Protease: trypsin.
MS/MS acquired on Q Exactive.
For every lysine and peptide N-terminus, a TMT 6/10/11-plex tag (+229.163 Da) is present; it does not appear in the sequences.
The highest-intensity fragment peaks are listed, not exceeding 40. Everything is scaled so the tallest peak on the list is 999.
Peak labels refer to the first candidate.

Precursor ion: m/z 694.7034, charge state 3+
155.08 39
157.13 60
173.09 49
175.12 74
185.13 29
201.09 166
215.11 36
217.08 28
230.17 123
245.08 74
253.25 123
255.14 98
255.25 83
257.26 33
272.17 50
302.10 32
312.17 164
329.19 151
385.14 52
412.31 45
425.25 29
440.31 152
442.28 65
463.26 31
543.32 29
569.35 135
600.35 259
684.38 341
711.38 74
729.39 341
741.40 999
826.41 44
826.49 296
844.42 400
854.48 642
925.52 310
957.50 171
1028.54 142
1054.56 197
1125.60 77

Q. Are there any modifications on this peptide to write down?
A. Modifications to report: none.

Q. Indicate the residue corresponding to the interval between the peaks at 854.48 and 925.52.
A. Subtraction gives 71.04, which matches the residue mass of alanine (A) (71.04).

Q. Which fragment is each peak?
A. 175.12: y1+; 272.17: y2+; 329.19: y3+; 442.28: y4+; 543.32: y5+; 600.35: y6+; 729.39: y7+; 844.42: y8+; 957.50: y9+; 1028.54: y10+; 440.31: b2+; 569.35: b3+; 684.38: b4+; 741.40: b5+; 854.48: b6+; 925.52: b7+; 1054.56: b8+; 1125.60: b9+; 255.14: y2-NH3+; 312.17: y3-NH3+; 425.25: y4-NH3+; 711.38: y7-H2O+; 826.41: y8-H2O+; 412.31: a2+; 826.49: a6+; 155.08: int(GP); 157.13: int(LA-CO); 173.09: int(AE-CO); 185.13: int(LA); 201.09: int(AE); 217.08: int(ED-CO); 245.08: int(ED); 302.10: int(EDG); 230.17: whole tag

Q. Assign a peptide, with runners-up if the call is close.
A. PLEDGLAEAIDEGTIGPR
Assignment confidence: 0.99

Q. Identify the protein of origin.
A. Pre-tRNA nuclear export protein (KIW84_061329, A0A9D4W256, Pisum sativum), residues 593 to 610.

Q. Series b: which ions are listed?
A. b2, b3, b4, b5, b6, b7, b8 and b9.

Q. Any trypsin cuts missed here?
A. Missed sites: 0.